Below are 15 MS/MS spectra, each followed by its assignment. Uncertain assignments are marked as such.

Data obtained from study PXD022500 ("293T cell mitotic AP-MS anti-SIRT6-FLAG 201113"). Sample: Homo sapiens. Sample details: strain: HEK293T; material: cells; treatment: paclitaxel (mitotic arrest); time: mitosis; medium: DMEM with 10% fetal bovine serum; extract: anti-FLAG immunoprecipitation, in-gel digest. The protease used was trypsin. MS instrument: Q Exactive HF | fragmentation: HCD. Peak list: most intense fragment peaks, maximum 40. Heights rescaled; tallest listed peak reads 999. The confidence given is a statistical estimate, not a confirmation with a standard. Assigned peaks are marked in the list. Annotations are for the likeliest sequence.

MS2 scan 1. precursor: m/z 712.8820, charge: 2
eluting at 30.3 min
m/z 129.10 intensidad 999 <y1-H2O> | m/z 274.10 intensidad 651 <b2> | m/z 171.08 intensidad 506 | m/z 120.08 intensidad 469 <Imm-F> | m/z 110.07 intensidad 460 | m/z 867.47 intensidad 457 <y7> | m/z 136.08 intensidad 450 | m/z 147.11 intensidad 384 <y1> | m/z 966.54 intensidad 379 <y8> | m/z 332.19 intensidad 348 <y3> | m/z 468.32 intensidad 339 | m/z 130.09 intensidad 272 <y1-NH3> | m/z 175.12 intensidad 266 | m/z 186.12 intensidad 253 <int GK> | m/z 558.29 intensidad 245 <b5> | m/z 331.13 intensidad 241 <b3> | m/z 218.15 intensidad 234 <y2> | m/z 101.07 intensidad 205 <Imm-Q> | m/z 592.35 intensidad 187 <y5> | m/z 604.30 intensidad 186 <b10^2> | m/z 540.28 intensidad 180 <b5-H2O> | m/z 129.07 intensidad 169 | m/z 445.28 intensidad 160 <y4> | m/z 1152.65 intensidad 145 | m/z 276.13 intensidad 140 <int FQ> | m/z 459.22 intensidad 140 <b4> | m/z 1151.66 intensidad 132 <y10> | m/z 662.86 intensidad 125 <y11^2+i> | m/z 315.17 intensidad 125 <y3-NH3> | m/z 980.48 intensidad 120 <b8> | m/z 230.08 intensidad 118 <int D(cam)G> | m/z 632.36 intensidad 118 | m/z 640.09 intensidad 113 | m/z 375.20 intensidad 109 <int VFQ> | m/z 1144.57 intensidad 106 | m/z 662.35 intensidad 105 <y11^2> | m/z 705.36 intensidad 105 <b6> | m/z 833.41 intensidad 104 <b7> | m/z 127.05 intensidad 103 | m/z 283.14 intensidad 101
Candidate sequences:
#1 TD(cam)GKVFQFLNAK, probability 35%
#2 (cam)-TDGKVFQFLNAK, probability 35%
#3 something unlisted, probability 30%
Precursor neutral mass: 1423.749 Da

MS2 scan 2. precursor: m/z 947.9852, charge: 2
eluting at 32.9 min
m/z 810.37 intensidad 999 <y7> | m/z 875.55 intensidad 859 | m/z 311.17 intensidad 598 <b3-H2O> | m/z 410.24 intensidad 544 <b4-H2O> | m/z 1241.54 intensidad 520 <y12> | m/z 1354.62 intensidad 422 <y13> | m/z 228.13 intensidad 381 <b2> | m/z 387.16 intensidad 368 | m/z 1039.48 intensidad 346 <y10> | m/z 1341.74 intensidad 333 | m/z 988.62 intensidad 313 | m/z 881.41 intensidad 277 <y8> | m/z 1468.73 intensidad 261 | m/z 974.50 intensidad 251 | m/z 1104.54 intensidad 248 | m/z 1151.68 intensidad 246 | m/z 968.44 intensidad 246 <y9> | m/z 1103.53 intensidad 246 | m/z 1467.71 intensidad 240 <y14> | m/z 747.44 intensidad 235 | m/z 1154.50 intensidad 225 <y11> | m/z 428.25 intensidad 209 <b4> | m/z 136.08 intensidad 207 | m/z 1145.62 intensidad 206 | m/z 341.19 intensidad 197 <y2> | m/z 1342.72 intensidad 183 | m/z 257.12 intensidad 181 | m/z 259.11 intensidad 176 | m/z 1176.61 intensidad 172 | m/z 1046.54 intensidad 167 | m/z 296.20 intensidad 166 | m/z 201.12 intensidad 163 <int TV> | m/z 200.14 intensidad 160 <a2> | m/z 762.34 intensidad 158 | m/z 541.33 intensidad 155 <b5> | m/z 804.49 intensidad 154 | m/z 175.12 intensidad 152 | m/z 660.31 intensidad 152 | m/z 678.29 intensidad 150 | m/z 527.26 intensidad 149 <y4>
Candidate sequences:
#1 NLTVILSDASAPGEGEH(cam)K, probability 70%
#2 something unlisted, probability 30%
Precursor neutral mass: 1893.956 Da

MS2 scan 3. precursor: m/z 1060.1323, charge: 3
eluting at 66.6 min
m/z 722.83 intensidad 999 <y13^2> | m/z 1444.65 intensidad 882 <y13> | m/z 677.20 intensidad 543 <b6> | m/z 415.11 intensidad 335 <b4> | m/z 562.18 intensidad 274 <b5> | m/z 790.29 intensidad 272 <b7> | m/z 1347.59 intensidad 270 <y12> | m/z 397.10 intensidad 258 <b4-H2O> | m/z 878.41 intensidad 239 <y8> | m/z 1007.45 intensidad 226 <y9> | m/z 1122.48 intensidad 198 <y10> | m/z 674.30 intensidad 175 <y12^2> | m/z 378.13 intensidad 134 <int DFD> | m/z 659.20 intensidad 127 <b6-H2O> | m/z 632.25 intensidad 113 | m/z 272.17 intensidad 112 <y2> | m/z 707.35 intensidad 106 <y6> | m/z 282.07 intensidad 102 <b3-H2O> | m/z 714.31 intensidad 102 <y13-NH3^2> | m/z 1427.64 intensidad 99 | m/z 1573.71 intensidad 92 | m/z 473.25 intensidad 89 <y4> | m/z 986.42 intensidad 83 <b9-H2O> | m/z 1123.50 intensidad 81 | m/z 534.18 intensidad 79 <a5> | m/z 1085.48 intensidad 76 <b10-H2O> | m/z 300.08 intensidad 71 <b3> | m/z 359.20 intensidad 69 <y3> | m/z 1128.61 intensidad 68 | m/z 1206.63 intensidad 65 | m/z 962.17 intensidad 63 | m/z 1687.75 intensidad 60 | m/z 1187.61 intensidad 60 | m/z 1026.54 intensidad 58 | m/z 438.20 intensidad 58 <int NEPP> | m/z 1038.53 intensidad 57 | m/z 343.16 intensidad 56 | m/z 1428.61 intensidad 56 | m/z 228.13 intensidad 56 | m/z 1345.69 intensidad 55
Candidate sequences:
#1 DN(-nh3)SDFDLLTVSETANEPPQDEGNSFNSPR, probability 70%
#2 something unlisted, probability 30%
Precursor neutral mass: 3177.375 Da

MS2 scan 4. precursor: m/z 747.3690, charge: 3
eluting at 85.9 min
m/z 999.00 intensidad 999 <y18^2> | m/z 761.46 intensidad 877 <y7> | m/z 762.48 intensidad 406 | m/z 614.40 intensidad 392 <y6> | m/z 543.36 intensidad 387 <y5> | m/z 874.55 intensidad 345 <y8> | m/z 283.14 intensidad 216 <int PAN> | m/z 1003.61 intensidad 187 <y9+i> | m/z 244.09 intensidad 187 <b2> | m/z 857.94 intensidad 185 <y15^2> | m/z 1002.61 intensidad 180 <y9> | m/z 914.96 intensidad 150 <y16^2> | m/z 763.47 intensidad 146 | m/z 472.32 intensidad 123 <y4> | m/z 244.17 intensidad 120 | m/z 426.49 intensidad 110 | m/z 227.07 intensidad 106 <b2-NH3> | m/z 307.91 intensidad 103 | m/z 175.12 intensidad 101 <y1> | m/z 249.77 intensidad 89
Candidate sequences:
#1 DQPANPTEEYAQLFAALIAR, carrying a sodium ion in place of a proton (+21.982 Da) at an undetermined site, probability 90%
Protein's organism: Homo sapiens
Precursor neutral mass: 2239.085 Da

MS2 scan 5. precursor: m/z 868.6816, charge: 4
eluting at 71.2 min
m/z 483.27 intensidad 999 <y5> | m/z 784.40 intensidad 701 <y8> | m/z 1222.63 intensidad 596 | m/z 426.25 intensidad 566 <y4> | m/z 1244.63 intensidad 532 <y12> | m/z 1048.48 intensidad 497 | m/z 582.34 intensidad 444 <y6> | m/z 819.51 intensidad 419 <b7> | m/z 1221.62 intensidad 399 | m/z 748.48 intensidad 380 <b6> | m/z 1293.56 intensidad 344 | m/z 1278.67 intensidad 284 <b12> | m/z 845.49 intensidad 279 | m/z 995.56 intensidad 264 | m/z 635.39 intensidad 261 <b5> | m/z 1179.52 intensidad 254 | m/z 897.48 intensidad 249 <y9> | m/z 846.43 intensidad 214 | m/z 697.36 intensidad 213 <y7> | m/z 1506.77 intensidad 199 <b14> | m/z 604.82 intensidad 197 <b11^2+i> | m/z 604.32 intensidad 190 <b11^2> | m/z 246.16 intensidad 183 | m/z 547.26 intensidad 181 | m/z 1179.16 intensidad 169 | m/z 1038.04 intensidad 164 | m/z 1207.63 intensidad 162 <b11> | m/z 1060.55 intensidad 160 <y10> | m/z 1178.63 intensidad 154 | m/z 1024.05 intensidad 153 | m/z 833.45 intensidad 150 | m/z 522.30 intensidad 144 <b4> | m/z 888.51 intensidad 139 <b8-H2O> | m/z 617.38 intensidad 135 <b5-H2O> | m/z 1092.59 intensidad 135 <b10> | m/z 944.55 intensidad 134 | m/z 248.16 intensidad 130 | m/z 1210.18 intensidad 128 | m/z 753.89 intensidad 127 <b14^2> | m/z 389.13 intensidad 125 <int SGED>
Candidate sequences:
#1 (cam)-ILHTLLASGEDALDFTQESEPSYISDVGPPGR, probability 50%
#2 ILH(cam)TLLASGEDALDFTQESEPSYISDVGPPGR, probability 20%
#3 something unlisted, probability 30%
Precursor neutral mass: 3470.697 Da

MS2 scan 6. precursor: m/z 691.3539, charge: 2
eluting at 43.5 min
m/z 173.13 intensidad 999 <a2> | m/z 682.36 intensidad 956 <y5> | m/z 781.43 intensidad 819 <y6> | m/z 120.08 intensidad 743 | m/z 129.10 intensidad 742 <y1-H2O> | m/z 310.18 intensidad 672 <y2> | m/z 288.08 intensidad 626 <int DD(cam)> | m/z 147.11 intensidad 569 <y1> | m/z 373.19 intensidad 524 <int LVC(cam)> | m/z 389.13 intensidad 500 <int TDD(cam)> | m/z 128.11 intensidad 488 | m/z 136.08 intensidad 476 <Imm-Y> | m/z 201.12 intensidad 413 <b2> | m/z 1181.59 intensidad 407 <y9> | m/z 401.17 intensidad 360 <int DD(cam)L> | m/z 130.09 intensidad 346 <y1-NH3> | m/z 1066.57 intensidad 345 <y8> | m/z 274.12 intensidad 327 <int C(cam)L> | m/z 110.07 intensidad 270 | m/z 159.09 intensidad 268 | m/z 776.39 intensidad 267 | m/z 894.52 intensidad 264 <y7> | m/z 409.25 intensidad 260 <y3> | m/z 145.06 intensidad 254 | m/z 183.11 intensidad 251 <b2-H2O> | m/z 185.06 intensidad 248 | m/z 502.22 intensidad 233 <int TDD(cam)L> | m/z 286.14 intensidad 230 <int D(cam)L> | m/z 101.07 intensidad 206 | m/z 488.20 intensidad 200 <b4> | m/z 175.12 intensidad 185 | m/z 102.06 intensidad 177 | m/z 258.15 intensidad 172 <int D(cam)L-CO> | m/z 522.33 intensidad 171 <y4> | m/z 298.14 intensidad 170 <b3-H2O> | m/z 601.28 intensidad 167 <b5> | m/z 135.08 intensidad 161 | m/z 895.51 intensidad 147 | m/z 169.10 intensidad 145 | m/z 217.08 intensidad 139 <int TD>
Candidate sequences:
#1 VTDD(cam)LVC(cam)LVYK, probability 75%
#2 something unlisted, probability 25%
Precursor neutral mass: 1380.693 Da

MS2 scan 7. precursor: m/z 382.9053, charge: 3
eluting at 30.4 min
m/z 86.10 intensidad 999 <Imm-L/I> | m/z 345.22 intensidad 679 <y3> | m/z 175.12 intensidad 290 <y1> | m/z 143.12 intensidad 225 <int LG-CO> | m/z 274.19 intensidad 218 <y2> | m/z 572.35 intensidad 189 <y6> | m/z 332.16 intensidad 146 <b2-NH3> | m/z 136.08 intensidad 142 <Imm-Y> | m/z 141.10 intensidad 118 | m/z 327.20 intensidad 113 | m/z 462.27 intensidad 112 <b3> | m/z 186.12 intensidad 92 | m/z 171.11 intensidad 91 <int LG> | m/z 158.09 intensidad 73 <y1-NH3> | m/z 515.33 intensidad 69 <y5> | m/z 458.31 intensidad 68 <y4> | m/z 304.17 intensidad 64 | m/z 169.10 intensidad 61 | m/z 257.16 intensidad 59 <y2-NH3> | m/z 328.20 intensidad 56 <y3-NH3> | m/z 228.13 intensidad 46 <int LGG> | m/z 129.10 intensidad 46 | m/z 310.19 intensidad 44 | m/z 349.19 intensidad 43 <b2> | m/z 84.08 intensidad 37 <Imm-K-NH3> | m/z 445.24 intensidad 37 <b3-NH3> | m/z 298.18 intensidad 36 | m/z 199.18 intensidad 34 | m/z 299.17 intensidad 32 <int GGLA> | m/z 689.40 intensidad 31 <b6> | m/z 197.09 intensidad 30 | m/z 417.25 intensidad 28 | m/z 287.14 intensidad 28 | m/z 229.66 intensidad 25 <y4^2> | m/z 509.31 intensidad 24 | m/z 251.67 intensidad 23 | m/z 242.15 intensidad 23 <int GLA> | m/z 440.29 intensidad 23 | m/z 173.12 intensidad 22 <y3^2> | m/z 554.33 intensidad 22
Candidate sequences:
#1 (cam)-YKLLGGLAVR, probability 60%
#2 YK(cam)LLGGLAVR, probability 15%
#3 something unlisted, probability 25%
Precursor neutral mass: 1145.694 Da

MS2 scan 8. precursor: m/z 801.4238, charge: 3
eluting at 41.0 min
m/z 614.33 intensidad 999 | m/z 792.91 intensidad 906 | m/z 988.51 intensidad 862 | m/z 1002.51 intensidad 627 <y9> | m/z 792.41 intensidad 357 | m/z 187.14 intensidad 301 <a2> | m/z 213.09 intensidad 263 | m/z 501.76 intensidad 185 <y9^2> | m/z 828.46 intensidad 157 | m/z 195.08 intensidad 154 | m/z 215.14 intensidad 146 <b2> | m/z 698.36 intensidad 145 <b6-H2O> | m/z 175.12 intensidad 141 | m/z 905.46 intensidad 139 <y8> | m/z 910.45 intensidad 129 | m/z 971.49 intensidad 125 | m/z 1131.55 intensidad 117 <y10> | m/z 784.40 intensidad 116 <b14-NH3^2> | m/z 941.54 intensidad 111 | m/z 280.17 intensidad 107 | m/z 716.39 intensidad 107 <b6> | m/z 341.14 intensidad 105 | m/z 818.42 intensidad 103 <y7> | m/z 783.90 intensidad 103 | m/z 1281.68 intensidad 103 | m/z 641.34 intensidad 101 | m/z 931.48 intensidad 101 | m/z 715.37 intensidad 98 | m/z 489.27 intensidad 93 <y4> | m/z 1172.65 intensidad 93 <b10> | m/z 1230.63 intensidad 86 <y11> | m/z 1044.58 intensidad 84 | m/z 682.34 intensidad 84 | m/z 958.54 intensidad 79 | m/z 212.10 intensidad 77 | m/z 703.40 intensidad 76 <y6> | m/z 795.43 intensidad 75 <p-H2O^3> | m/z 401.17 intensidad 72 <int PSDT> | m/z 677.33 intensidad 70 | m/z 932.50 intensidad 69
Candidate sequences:
#1 TLTGK(glut)TITLEVEPSDTIENVK, probability 40%
#2 something unlisted, probability 60%
Precursor neutral mass: 2401.250 Da

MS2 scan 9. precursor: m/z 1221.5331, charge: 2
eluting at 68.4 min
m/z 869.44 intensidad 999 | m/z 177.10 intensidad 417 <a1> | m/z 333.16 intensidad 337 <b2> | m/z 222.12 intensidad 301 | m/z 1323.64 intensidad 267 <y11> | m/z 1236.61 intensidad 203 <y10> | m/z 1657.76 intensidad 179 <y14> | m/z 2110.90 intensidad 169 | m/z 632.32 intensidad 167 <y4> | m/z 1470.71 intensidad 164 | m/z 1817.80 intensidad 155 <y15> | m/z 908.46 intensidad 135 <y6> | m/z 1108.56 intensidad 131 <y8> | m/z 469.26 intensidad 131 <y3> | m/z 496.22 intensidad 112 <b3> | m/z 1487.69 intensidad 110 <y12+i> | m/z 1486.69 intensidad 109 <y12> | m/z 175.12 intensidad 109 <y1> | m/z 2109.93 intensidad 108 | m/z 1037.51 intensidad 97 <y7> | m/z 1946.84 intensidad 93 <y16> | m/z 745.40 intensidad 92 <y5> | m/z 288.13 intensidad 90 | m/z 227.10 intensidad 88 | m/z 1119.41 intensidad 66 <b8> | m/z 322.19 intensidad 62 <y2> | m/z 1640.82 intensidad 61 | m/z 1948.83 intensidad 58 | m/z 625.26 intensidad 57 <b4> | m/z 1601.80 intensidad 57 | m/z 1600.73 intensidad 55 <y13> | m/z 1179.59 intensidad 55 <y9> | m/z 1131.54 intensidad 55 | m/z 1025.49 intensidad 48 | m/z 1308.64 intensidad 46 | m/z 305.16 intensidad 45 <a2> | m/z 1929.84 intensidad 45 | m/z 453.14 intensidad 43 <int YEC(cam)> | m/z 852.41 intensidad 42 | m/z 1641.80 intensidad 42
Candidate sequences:
#1 (cam)-FQYEC(cam)GNYSGAAEYLYFFR, probability 70%
#2 something unlisted, probability 30%
Precursor neutral mass: 2441.052 Da

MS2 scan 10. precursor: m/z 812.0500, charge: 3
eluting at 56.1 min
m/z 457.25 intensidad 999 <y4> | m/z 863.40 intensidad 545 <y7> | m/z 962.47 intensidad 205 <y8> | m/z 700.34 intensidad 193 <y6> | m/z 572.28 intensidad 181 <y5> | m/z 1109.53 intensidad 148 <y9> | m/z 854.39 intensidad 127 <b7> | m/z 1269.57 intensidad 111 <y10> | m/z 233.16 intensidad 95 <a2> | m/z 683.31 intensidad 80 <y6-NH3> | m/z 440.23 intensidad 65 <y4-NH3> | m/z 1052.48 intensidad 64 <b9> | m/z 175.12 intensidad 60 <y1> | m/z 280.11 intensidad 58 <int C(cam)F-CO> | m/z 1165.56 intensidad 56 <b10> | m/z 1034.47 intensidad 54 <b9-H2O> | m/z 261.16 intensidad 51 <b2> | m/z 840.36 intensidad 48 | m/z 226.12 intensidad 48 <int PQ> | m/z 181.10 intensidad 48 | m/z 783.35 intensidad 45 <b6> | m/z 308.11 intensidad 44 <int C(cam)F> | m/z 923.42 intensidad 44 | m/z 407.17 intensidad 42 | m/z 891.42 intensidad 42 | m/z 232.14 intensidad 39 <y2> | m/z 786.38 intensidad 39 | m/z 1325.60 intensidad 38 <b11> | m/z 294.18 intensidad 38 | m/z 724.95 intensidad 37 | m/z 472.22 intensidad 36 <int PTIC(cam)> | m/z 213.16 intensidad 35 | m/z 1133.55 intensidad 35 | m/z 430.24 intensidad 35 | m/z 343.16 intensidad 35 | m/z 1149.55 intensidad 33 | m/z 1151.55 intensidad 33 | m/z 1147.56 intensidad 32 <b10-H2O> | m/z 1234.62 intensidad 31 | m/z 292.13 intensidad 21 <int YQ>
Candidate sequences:
#1 FLYGC(pam)QAPTIC(cam)FVYQDPQGR, probability 70%
#2 something unlisted, probability 30%
Precursor neutral mass: 2433.128 Da

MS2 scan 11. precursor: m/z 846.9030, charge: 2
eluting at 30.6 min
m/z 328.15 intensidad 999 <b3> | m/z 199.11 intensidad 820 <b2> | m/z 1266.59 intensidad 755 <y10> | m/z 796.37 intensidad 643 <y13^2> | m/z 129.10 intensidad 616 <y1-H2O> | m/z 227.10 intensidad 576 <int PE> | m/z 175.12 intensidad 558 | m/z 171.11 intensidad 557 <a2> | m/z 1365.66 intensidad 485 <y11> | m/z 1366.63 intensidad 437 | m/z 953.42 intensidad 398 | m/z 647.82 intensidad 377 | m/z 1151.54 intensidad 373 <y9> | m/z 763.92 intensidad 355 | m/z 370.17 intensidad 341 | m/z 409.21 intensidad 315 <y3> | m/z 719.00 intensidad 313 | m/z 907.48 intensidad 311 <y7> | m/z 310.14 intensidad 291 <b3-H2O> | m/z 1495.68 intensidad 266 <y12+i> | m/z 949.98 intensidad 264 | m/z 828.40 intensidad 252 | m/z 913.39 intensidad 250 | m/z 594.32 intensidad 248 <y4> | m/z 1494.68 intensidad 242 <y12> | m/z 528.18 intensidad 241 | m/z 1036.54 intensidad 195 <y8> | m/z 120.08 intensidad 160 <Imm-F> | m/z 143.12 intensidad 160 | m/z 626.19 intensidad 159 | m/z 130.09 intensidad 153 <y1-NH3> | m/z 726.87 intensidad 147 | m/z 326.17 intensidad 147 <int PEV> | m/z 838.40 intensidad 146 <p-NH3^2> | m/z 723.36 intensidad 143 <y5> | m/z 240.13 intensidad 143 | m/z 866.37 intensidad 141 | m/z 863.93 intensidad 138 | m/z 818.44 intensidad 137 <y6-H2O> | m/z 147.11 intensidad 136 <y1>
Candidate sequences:
#1 TPEVDDEALEK(cam)FDK, probability 70%
#2 something unlisted, probability 30%
Precursor neutral mass: 1691.791 Da

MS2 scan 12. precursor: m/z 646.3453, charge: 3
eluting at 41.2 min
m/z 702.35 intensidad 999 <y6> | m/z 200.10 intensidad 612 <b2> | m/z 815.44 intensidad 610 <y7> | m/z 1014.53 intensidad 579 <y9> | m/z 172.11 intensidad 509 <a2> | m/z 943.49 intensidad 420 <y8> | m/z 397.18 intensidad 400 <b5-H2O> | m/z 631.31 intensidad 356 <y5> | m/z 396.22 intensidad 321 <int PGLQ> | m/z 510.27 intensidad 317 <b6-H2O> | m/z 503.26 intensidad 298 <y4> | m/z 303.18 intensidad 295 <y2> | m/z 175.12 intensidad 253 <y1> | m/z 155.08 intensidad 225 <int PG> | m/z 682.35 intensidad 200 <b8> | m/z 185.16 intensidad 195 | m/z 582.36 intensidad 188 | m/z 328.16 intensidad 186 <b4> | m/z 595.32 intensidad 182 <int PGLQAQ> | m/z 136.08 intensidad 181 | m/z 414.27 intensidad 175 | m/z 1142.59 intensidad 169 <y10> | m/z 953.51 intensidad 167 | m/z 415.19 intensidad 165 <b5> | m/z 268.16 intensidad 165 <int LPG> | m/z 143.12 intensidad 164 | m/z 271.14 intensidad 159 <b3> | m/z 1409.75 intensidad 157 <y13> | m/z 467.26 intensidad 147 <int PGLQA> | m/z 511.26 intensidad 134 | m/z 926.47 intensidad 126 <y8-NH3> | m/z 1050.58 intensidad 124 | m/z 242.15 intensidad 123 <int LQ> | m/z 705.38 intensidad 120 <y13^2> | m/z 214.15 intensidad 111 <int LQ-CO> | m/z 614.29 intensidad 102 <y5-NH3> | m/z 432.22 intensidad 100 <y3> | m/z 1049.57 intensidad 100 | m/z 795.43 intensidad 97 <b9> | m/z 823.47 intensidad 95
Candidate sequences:
#1 (cam)-AAAGSLPGLQAQLAQAEQR, probability 70%
#2 something unlisted, probability 30%
Precursor neutral mass: 1936.014 Da

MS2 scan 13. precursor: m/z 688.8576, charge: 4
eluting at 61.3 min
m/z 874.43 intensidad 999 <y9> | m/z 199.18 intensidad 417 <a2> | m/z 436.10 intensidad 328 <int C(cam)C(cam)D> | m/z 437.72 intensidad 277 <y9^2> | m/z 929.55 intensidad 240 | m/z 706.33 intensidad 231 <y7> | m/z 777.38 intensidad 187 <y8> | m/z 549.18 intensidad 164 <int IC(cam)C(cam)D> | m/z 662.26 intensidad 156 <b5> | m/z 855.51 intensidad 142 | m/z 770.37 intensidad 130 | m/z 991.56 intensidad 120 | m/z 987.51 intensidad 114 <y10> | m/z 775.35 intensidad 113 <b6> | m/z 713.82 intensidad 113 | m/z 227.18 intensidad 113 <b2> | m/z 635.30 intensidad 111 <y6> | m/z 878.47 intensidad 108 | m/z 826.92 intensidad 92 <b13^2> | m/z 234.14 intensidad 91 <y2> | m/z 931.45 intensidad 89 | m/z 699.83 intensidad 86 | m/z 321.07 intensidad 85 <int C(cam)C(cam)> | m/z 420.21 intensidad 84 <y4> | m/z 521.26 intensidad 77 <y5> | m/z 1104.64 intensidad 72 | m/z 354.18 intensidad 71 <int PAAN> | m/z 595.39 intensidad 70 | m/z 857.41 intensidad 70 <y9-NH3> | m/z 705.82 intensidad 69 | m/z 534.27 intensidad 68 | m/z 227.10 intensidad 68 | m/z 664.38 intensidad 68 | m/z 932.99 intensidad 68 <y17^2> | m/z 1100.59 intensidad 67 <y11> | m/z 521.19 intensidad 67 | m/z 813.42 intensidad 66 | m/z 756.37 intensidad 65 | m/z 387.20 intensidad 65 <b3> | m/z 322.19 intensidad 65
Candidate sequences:
#1 LIC(cam)C(cam)DILDVLDKH(cam)LIPAANTGESK, probability 30%
#2 LIC(cam)C(cam)DILDVLDK(cam)HLIPAANTGESK, probability 25%
#3 LIC(cam)C(cam)DILD(cam)VLDKHLIPAANTGESK, probability 10%
#4 LIC(cam)C(cam)DILDVLD(cam)KHLIPAANTGESK, probability 10%
#5 something unlisted, probability 25%
Precursor neutral mass: 2751.401 Da

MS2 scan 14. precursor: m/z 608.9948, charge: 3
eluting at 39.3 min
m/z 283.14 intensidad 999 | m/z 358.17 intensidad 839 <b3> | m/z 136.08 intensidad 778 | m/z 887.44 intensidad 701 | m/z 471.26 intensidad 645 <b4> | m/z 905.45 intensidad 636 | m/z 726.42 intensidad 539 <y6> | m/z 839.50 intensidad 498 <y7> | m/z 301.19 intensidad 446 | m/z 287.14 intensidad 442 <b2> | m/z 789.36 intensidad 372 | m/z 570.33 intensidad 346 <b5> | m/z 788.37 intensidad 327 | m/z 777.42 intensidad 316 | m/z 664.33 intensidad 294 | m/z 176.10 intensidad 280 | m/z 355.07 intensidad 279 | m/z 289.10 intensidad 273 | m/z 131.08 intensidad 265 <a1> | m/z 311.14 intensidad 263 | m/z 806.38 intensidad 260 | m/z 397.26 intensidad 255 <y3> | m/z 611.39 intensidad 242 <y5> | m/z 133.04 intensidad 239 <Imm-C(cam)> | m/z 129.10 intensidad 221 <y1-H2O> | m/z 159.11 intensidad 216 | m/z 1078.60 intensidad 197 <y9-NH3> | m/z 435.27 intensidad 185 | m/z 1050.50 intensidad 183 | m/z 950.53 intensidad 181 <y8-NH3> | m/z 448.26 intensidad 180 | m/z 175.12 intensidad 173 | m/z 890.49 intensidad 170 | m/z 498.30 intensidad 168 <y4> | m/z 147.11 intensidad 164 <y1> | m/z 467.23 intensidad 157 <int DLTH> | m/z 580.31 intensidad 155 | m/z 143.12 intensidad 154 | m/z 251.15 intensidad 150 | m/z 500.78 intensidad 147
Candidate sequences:
#1 (cam)-TQAIVC(cam)QQLDLTHLK, probability 75%
#2 something unlisted, probability 25%
Precursor neutral mass: 1823.963 Da

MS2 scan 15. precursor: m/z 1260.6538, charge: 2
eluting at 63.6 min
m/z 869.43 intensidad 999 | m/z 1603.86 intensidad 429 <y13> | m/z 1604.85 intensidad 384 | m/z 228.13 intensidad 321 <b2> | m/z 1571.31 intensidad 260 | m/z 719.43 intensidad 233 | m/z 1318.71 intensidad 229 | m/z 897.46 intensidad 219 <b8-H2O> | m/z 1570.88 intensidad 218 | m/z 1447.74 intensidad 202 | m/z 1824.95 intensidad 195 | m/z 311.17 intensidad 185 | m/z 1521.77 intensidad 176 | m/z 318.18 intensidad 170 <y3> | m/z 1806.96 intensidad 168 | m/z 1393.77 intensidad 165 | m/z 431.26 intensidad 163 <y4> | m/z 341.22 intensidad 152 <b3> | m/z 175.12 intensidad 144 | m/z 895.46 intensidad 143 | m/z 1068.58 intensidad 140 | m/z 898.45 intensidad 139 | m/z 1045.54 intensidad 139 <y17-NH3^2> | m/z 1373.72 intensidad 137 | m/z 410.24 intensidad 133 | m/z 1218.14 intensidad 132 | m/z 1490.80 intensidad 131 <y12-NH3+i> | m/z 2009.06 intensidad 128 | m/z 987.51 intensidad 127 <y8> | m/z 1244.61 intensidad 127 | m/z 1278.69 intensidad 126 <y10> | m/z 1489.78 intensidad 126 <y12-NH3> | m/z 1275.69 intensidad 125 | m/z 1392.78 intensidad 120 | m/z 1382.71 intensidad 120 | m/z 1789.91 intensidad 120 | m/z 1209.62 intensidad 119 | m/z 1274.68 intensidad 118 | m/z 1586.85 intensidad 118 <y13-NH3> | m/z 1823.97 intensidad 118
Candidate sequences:
#1 LNLATEC(cam)LPLDKYLQWEIGNK as its M+2 isotope, probability 85%
#2 something unlisted, probability 15%
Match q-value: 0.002
Protein's organism: Homo sapiens
Precursor neutral mass: 2519.293 Da (M+2 peak)